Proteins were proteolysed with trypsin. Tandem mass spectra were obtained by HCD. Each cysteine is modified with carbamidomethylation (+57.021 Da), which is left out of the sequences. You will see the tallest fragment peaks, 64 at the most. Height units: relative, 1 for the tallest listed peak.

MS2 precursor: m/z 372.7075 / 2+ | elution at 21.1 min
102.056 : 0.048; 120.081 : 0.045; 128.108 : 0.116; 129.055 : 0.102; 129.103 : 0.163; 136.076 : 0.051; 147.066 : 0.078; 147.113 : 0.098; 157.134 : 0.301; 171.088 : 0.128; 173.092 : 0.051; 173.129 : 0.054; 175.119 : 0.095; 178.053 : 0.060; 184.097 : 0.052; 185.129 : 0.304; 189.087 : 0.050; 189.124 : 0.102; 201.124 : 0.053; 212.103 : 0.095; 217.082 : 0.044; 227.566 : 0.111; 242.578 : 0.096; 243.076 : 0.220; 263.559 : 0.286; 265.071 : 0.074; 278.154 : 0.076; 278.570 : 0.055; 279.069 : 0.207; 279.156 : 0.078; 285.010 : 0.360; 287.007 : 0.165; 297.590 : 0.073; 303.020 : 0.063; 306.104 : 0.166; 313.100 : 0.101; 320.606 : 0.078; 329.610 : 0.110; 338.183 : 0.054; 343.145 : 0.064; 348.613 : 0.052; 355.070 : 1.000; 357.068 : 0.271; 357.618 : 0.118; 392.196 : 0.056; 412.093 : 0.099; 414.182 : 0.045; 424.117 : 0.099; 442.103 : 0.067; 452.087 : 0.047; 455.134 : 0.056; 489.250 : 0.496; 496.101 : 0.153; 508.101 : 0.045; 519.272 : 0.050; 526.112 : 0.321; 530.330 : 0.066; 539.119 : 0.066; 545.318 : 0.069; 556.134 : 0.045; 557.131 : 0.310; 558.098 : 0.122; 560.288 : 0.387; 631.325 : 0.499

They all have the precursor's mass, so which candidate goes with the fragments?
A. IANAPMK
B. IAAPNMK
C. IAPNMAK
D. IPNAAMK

B. Matched b and y ions by option: 5 for A, 7 for B, 4 for C and 3 for D.

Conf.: very high
Peak identities: 129.10 = y(1)-18, 147.11 = y(1), 157.13 = a(2), 185.13 = b(2), 278.15 = y(2), 343.15 = int PNM, 392.20 = y(3), 414.18 = int APNM, 489.25 = y(4), 560.29 = y(5), 631.33 = y(6)